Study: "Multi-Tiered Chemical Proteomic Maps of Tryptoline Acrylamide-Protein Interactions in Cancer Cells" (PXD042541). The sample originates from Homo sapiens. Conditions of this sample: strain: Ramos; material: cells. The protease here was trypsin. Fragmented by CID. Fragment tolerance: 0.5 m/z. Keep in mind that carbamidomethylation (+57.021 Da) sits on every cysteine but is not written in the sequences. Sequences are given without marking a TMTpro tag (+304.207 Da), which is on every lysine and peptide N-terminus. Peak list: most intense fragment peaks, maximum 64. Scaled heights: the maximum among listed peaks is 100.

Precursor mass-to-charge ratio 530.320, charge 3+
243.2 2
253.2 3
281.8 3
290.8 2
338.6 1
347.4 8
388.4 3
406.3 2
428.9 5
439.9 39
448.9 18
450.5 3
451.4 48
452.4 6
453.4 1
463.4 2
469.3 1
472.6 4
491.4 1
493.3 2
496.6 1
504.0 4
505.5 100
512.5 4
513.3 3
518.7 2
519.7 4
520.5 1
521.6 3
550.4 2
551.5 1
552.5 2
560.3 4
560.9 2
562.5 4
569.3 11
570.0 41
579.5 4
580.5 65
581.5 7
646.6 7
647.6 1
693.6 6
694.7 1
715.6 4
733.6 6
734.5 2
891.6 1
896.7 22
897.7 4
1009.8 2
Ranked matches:
  DLISYLEK (0.75)
  LLSDYIEK (0.20)
The fragments do not clearly separate these candidates.
Interpreted peaks (top candidate):
* 347.4 = y3^2
* 428.9 = y4^2
* 439.9 = b5-H2O^2
* 448.9 = b5^2
* 451.4 = y1
* 452.4 = y1+i
* 463.4 = y5-H2O^2
* 472.6 = y5^2
* 505.5 = a2 or b6^2
* 560.9 = b7-H2O^2
* 562.5 = y2-H2O
* 570.0 = b7^2
* 580.5 = y2
* 581.5 = y2+i
* 646.6 = b3
* 647.6 = b3+i
* 693.6 = y3
* 694.7 = y3+i
* 715.6 = b4-H2O
* 733.6 = b4
* 734.5 = b4+i
* 896.7 = b5
* 897.7 = b5+i
* 1009.8 = b6